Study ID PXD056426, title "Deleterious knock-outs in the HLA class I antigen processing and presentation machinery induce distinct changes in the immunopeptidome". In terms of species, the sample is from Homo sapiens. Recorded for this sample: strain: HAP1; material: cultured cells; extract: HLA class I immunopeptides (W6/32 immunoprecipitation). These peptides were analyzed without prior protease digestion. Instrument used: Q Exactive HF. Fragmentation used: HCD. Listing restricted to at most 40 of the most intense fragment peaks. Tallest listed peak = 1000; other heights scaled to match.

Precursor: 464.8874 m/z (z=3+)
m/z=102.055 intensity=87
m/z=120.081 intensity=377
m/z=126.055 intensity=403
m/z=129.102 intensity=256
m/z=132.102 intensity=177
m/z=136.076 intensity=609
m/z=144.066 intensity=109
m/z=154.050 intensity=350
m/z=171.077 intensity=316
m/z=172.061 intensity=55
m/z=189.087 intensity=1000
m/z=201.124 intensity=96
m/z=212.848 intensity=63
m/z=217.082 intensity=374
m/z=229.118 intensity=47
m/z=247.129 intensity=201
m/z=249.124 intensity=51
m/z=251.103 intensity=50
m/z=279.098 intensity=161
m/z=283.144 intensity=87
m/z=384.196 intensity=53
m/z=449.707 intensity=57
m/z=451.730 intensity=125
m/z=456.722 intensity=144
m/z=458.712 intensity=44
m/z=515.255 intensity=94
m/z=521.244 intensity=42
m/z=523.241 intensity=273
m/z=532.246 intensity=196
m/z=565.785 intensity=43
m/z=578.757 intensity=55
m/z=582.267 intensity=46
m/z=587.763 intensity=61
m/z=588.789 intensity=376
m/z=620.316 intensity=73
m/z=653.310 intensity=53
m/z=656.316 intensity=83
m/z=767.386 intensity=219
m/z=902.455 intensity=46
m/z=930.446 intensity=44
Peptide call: SEFYRDGKYDL (prob. 99%)
Mods: none
Mass error: +3.3 ppm
Backbone bonds with an ion: 5 of 10
Protein match: Gamma-enolase (ENO2, P09104)
Protein positions: 249-259
Precursor neutral mass: 1391.640 Da
Peak assignments:
m/z 102.055: immonium E
m/z 120.081: immonium F
m/z 132.102: y1
m/z 136.076: immonium Y
m/z 189.087: a2
m/z 217.082: b2
m/z 229.118: y2-H2O
m/z 247.129: y2
m/z 251.103: int YD-CO
m/z 279.098: int YD
m/z 515.255: y8 2+
m/z 582.267: int FYRD
m/z 588.789: y9 2+
m/z 653.310: y10 2+